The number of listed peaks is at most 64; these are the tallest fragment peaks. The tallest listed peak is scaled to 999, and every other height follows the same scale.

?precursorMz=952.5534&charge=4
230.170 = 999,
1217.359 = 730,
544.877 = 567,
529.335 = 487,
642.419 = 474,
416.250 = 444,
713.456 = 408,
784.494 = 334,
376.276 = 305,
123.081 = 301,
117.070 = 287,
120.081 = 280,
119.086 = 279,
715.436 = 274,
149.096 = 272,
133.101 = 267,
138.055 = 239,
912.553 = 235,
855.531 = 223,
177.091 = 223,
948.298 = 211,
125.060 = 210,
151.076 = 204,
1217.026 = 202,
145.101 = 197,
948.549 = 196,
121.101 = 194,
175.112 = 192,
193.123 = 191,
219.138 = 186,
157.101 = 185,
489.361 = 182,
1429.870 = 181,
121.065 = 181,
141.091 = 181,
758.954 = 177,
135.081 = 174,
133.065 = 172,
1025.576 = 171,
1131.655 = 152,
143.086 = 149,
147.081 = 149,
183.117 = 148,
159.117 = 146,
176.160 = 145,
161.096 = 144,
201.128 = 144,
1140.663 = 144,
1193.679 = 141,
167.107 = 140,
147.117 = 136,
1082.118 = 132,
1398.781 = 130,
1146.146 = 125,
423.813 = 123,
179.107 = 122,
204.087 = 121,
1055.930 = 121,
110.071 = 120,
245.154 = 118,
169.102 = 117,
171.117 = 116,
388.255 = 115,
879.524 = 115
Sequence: (+229.16)-WLLAAAGVEFEEK(+229.16)FIQSPEDLEK(+229.16)LK(+229.16)
Posterior probability: 0.99
Modified residues: a TMT 6/10/11-plex tag on the N-terminus, a TMT 6/10/11-plex tag on K13, a TMT 6/10/11-plex tag on K23 and a TMT 6/10/11-plex tag on K25; Calculated monoisotopic mass: 3806.1681 Da; Mass error: +4.3 ppm; Explained intensity: 49%; Bonds covered: 17 of 24; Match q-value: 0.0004; Stretches of unproven order: F10-F14, P18-D20, L21-E22
Peak identities:
ion	m/z
immonium F	120.081
cleaved tag	230.170
y1	376.276
a1	388.255
b1	416.250
y3++	423.813
y2	489.361
b2	529.335
y5++	544.877
b3	642.419
b4	713.456
y8++	715.436
y9++	758.954
b5	784.494
b6	855.531
y11++	879.524
b7	912.553
precursor-NH3++++	948.298
precursor-NH3++++ M+1	948.549
b14++	1025.576
y22+++	1055.930
b15++	1082.118
b9	1140.663
b16++	1146.146
y17++	1398.781
y8	1429.870

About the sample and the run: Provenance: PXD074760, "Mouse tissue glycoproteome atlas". Taxonomy: Mus musculus. This study builds a tissue-resolved N-glycoproteome and proteome atlas of adult male and female C57BL/6N mice across 19 tissues to find sex-linked glycosylation differences. For each tissue, digests from five male and five female mice plus a pooled reference were TMT11plex-labelled, then analysed as HILIC-enriched glycopeptide and unenriched peptide fractions. The sample: strain: C57BL/6N; material: small intestine; extract: glycopeptide enriched (ZIC-HILIC); sex: 5 male and 5 female mice plus pooled reference in one TMT set. Cleaved with trypsin. Data were collected with HCD fragmentation on Orbitrap Exploris 240.